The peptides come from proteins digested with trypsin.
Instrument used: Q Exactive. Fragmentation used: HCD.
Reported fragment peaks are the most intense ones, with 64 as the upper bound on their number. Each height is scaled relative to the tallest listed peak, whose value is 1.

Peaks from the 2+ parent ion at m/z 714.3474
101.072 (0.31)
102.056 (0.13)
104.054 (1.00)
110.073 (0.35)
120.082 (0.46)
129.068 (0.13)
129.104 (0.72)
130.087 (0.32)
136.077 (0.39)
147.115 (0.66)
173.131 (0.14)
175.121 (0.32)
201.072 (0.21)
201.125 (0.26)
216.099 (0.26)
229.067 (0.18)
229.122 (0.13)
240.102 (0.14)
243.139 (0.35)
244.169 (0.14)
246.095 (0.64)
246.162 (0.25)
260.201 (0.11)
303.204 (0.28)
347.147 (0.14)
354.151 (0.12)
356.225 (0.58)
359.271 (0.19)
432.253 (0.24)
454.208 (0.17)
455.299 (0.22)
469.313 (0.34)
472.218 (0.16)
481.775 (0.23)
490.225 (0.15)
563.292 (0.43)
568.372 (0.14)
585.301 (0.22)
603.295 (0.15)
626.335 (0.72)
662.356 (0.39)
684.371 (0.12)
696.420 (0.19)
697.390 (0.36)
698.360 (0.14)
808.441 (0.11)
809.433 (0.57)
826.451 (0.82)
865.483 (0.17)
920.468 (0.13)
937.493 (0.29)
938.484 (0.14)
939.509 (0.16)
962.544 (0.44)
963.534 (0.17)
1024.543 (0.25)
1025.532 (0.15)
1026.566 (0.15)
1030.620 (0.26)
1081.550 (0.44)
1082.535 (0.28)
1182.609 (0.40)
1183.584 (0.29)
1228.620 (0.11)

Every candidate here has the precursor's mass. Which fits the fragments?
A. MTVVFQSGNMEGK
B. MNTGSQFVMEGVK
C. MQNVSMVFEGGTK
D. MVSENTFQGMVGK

B, i.e. MNTGSQFVMEGVK. Matched b and y ion counts: 1 for A, 9 for B, 1 for C and 2 for D.

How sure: 99%
Fragment assignments: imm(Q) (101.072); imm(E) (102.056); imm(M) (104.054); imm(F) (120.082); y1-H2O+ (129.104); y1-NH3+ (130.087); y1+ (147.115); b2-NH3+ (229.067); b2+ (246.095); y3+ (303.204); b3+ (347.147); y4+ (432.253); y5+ (563.292); y6+ (662.356); y7+ (809.433); y8-NH3+ (920.468); y8+ (937.493); y10+ (1081.550); y11+ (1182.609)